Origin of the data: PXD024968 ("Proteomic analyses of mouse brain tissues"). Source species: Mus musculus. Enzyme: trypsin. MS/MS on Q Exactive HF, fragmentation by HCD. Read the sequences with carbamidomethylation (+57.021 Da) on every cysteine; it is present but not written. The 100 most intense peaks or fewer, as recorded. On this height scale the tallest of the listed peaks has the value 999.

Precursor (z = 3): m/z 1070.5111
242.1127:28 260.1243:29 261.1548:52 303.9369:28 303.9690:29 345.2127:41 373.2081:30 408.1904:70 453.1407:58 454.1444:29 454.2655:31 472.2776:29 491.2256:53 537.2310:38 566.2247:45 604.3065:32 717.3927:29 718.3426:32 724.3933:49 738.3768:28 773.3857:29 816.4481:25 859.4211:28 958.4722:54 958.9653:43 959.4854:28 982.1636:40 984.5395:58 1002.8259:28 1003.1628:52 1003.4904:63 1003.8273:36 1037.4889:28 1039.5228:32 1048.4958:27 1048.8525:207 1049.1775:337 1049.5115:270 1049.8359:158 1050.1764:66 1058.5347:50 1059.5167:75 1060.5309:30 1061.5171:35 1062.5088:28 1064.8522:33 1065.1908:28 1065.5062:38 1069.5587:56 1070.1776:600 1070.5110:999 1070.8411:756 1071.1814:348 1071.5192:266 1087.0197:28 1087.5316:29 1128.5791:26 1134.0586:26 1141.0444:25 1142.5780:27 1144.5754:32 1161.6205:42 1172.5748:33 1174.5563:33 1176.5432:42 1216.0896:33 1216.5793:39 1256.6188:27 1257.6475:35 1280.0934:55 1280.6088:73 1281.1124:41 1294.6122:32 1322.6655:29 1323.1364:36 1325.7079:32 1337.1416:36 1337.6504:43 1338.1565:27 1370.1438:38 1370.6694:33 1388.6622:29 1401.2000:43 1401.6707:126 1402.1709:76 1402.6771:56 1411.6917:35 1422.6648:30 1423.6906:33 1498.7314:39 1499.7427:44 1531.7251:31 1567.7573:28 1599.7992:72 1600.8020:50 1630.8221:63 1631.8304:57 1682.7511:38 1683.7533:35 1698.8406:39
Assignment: unassigned